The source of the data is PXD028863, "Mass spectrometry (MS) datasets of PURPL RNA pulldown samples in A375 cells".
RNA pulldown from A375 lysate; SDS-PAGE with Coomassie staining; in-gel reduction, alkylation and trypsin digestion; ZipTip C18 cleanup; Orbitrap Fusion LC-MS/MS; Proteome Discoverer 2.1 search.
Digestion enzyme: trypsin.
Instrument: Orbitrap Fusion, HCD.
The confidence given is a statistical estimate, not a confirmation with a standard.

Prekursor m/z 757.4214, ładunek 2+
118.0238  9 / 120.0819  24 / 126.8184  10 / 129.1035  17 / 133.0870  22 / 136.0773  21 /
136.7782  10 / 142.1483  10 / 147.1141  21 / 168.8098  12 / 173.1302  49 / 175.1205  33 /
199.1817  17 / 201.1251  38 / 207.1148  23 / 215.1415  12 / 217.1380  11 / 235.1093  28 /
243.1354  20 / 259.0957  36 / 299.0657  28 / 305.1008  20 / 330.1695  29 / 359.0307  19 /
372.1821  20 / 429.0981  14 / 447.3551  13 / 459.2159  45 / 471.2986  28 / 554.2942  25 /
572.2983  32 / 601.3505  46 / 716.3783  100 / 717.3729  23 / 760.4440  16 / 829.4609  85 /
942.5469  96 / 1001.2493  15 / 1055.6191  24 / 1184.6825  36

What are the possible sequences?
SLEELLLDANQLR
Confidence in the match: 99%

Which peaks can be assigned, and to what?
a2 at 173.1302, y1 at 175.1205, b2 at 201.1251, internal LE-CO at 215.1415, internal LE at 243.1354, internal EE at 259.0957, b3 at 330.1695, internal LEE at 372.1821, b4 at 459.2159, b5-H2O at 554.2942, b5 at 572.2983, y5 at 601.3505, y6 at 716.3783, y7 at 829.4609, y8 at 942.5469, y9 at 1055.6191, y10 at 1184.6825

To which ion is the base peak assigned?
Ion: y6. m/z: 716.3783. Corresponds to the last 6 residues (DANQLR), charge 1+.

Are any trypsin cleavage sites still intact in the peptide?
No missed sites.

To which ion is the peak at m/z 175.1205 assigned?
The ion y1 gives the peak at m/z 175.1205; it corresponds to the last residue (R), charge 1+.

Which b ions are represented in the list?
b2, b3, b4 and b5.